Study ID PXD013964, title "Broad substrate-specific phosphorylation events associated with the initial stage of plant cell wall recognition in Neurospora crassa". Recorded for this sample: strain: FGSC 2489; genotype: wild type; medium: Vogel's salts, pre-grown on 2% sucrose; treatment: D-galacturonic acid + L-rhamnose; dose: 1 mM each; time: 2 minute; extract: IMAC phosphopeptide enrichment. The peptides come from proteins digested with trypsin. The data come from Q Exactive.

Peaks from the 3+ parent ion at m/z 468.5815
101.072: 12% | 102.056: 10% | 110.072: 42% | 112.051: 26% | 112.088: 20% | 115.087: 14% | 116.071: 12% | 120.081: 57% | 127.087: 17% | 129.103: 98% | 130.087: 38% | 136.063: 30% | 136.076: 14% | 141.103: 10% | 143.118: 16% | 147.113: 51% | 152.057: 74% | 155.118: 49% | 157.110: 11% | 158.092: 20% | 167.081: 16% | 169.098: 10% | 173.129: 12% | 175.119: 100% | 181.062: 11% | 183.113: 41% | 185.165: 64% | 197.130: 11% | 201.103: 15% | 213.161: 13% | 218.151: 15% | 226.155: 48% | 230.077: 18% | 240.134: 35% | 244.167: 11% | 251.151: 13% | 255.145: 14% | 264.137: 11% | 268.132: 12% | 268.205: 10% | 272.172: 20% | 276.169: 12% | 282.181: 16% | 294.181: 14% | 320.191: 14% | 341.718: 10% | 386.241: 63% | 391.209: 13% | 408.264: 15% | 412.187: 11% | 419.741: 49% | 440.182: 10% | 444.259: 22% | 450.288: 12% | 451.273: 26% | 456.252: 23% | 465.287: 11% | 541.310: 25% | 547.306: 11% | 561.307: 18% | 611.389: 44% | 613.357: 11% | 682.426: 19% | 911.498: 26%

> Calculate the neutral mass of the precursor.
M = (m/z − 1.00728) × 3 = 1402.723 Da.

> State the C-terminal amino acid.
Lysine (K).

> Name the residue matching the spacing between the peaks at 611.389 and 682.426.
For a gap of 71.037, the match is alanine (A), with residue mass 71.037.

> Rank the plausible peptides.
{"VLS[Phospho]IGGDAPKPAAK": "99%"}

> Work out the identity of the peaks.
y1 147.11; y2 218.15; y4 386.24; y6 611.39; y7 682.43; y7(2+) 341.72; y10 911.50; y10(2+) 456.25; b2 213.16; y1-H2O 129.10; y1-NH3 130.09; y12-H3PO4(2+) 547.31; b3-H3PO4 282.18; a2 185.17; int. GGD 230.08; int. PAA 240.13; int. PKPAA 465.29

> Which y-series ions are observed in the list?
y1, y2, y4, y6, y7 and y10.

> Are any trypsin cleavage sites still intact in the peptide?
No site was missed.

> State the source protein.
Elongation factor 1-alpha (NCU04790, V5IKU8), residues 187 to 200.

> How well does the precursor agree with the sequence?
Referenced to the computed m/z of 468.5813, the error is +0.4 ppm.